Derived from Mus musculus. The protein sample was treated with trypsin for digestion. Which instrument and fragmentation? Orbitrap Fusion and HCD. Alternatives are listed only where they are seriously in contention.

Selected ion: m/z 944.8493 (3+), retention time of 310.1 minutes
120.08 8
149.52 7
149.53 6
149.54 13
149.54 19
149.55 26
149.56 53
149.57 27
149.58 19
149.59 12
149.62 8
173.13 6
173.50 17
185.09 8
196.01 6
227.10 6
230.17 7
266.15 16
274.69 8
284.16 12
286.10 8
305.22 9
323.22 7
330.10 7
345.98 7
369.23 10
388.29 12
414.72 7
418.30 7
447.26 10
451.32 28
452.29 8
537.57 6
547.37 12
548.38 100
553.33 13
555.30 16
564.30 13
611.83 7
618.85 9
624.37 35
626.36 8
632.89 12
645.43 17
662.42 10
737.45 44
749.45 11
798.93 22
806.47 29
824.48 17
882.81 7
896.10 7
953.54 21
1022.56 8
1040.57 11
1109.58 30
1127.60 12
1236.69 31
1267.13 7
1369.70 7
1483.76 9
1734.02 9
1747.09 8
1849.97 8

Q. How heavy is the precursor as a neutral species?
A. Computed: 2831.526 Da. Method: (m/z − 1.00728) × 3.

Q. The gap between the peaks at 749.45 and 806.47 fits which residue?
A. Between the peaks lies a gap of 57.02, matching glycine (G), for which the residue mass is 57.02.

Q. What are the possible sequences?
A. [TMTpro]-FTALSSESIENLPSVFGSNPK[TMTpro]
Est. probability: 99%
Alternatives: nothing close

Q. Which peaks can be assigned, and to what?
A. 548.38 y2, 737.45 b4, 624.37 b3, 1236.69 y9, 1109.58 b8-H2O, 806.47 y5, 451.32 y1, 953.54 y6, 824.48 b5, 266.15 internal-PSV-H2O, 553.33 b2, 1127.60 b8, 284.16 internal-PSV, 749.45 y4, 1040.57 b7, 662.42 y3, 1483.76 b11, 618.85 y9++, 305.22 intact tag, 185.09 internal-PS, 452.29 b1, 120.08 immonium F, 1022.56 b7-H2O, 274.69 y2++

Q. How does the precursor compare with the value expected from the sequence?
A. Taking 944.8473 as the calculated m/z, the error equals +2.1 ppm.